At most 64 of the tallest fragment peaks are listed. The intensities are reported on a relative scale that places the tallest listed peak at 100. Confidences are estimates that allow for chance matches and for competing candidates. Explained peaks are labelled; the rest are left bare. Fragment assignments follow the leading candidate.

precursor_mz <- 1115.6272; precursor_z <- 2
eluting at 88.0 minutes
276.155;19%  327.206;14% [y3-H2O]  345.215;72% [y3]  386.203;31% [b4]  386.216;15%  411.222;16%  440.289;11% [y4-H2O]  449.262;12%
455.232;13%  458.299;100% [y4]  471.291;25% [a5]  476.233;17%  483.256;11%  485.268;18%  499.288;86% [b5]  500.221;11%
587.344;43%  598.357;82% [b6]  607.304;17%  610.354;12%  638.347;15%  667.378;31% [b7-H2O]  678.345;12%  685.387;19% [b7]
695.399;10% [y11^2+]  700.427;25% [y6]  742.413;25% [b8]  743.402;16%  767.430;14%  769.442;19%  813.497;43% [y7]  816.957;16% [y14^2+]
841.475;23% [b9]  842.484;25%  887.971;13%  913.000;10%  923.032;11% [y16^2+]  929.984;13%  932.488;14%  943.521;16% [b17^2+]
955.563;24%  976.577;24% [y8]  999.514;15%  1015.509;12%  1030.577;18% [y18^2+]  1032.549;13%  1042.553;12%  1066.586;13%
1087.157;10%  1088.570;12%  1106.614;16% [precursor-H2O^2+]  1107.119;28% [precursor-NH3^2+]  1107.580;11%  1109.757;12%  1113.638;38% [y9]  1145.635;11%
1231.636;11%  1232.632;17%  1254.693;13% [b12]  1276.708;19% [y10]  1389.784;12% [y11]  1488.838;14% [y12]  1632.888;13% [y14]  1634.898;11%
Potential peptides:
1. VASQIVSGVLYHYLVE[Methyl]LPTK	40%

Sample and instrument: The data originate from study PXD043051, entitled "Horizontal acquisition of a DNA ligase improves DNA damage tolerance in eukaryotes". This one is from Adineta vaga. Experimental condition: material: whole animal soluble protein extract. Proteolysis: trypsin. The instrument used was timsTOF Pro.